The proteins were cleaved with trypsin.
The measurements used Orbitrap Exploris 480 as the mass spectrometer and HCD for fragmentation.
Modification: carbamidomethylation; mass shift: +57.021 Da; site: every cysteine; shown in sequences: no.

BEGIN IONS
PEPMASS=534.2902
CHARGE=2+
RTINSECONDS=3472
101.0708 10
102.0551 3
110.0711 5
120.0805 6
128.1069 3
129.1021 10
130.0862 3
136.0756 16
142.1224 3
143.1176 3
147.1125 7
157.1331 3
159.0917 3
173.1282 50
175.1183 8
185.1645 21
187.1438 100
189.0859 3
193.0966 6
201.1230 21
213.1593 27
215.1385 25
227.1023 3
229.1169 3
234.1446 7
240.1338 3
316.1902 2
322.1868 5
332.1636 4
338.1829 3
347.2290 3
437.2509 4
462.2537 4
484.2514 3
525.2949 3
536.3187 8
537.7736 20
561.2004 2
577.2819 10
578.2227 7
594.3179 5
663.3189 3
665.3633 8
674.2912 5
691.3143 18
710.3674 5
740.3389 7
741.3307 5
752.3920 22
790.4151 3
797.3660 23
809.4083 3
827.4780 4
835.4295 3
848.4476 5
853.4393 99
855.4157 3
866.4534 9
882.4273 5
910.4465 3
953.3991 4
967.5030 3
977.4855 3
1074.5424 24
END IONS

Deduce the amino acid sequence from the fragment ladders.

The precursor m/z of 534.2902 at charge 2+ translates to a neutral mass of 1066.566 Da.

y ladder from the C-terminus, baseline water + proton = 19.018:
y1 175.1183: +156.1005 = R
y2 338.1829: +163.0646 = Y
y3 437.2509: +99.0680 = V
y4 536.3187: +99.0678 = V
y5 665.3633: +129.0446 = E
y6 752.3920: +87.0287 = S
y7 853.4393: +101.0473 = T
Gap from the last y ion to MH+: 214.13 = tentatively L/I + T, order unknown

b ions, from the N-terminus, starting at a proton (1.007):
b2 215.1385: +214.1312 = tentatively L/I + T, order unknown
b3 316.1902: +101.0517 = T

That gives <214.1312>TSEVVYR; these steps do not settle the rest.

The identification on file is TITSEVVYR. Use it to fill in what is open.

TI weighs 214.132, for the gap of 214.1312.
Whole peptide: calculated 1066.566 Da, measured 1066.566.

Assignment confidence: 99%
Interpreted peaks:
a2+	187.1438
y7+	853.4393
b2+	215.1385
y6+	752.3920
internal-EV-CO	201.1230
immonium Y	136.0756
y5+	665.3633
y4+	536.3187
y1+	175.1183
y3+	437.2509
y2+	338.1829
y7-H2O+	835.4295
immonium E	102.0551
internal-EV	229.1169
internal-TS	189.0859
b3+	316.1902